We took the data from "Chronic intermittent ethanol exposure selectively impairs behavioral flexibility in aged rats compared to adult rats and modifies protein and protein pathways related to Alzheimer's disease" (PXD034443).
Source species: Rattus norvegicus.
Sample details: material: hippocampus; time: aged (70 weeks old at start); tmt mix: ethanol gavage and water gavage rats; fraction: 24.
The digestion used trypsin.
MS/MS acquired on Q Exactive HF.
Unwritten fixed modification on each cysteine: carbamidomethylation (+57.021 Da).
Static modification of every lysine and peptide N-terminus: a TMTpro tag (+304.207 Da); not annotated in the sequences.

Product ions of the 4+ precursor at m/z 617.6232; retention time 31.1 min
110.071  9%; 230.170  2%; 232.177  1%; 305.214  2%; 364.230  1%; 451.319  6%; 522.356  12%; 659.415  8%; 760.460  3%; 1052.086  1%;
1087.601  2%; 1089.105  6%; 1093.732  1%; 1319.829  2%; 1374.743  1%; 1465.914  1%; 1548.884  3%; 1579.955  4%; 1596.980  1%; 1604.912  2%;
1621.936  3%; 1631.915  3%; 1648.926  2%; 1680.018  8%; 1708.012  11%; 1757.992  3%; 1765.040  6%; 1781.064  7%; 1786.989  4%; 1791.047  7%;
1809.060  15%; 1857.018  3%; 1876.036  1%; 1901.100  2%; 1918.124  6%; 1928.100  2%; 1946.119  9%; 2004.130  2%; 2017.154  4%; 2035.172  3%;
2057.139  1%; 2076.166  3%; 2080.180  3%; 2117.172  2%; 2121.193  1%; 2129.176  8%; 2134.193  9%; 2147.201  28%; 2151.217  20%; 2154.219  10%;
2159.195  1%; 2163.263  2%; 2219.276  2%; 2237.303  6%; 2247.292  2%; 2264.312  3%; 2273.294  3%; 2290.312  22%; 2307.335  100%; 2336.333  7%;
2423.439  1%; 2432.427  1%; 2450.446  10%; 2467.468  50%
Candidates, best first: {"KLSRPFQNQTHAK": 0.99}
Modifications: only the fixed ones | Elemental formula: C92[13C]21H186N26[15N]6O28 | Theoretical neutral mass: 2466.4641 Da | Cleavages seen: 7 of 12 | Measured neutral mass: 2466.464 Da
Fragment matches:
  451.319 y1
  522.356 y2
  659.415 y3
  760.460 y4
  1374.743 y9
  1093.732 b4
  1465.914 b7
  1579.955 b8
  1708.012 b9
  1809.060 b10
  1946.119 b11
  2017.154 b12
  1791.047 b10-H2O
  1928.100 b11-H2O
  1680.018 a9
  1781.064 a10
  1918.124 a11
  2467.468 precursor
  110.071 immonium H
  305.214 intact tag